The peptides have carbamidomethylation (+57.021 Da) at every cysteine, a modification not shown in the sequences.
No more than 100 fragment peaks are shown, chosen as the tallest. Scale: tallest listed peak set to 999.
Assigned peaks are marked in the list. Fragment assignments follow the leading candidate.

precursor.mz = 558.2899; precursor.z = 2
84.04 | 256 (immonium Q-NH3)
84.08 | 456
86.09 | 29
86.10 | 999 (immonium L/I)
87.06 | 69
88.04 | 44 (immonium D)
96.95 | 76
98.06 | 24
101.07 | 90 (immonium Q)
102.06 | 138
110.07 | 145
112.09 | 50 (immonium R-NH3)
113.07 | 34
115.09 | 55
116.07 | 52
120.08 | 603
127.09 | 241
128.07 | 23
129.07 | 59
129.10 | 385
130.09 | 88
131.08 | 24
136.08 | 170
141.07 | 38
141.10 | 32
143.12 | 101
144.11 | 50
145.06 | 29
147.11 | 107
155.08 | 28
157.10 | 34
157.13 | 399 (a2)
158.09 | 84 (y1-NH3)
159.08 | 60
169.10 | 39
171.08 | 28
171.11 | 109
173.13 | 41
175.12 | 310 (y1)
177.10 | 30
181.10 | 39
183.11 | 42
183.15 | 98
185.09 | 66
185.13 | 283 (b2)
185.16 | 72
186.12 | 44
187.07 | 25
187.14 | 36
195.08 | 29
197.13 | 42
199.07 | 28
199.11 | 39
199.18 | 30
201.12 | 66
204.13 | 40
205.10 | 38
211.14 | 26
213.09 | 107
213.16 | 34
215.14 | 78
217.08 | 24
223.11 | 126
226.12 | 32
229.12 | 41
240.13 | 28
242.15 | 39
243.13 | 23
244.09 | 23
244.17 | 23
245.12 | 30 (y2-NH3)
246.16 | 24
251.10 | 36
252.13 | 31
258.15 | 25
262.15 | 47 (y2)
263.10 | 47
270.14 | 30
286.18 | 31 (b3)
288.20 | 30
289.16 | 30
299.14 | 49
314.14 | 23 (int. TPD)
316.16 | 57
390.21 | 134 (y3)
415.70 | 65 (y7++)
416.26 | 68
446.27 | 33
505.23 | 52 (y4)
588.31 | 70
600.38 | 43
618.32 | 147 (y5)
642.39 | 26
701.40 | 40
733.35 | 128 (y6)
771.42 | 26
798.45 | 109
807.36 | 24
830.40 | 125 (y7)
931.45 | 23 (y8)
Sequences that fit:
1) AITPDLDQSR, 99%
Mods: none | Molecular formula: C46H78N14O18 | Precursor error: +3.0 ppm | Intensity explained: 38% | Backbone bonds with an ion: 8 of 9

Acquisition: The proteins underwent trypsin digestion. The fragments were produced by HCD.